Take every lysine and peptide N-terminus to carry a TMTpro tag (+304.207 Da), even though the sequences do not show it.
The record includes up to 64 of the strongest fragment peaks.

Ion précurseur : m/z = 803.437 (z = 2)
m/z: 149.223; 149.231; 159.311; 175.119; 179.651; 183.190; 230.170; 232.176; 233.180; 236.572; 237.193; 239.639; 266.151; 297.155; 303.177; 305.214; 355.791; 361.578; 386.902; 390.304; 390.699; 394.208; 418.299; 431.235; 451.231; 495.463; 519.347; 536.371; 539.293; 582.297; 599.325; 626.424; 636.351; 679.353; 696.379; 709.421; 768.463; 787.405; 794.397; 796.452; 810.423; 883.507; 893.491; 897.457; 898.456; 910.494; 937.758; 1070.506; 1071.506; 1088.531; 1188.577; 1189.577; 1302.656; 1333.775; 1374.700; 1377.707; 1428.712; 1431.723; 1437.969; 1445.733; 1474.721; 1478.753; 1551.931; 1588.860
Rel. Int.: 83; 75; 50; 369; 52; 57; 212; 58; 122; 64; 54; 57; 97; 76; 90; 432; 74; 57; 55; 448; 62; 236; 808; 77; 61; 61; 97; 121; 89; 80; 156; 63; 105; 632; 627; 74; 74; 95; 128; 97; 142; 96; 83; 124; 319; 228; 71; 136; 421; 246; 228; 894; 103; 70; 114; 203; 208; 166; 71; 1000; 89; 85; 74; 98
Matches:
1. ITW[Trp->Kynurenin]SNPPAQGAR 0.90
Elemental formula: C64[13C]7H113N19[15N]2O21
Calculated monoisotopic mass: 1604.8595 Da
Share of listed intensity explained: 46%
Bonds covered: 9 of 11
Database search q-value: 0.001
Protein: Aspartate aminotransferase, cytoplasmic (Got1, P05201)
Protein's organism: Mus musculus
Observed mass: 1604.859 Da
Residues the ladder does not order: P7-A8, G10-A11
Peak annotations:
175.12 → y1
266.15 → int. PPA
297.16 → int. PAQ
303.18 → y3
305.21 → whole tag
390.30 → a1
394.21 → int. PPAQ
418.30 → b1
431.24 → y4
451.23 → int. PPAQG
519.35 → b2
582.30 → y6-NH3
599.33 → y6
679.35 → y7-NH3
696.38 → y7
709.42 → b3
768.46 → a4
796.45 → b4
810.42 → y8
897.46 → y9
910.49 → b5
1070.51 → y10-NH3
1188.58 → y11

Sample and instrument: The sample under study is from Mus musculus. The sample: strain: C57BL/6J; genotype: wild type; mixed in run: ages 6, 15, 24 and 30 months. Peptides were produced with trypsin as the protease. Data were collected on Orbitrap Fusion Lumos.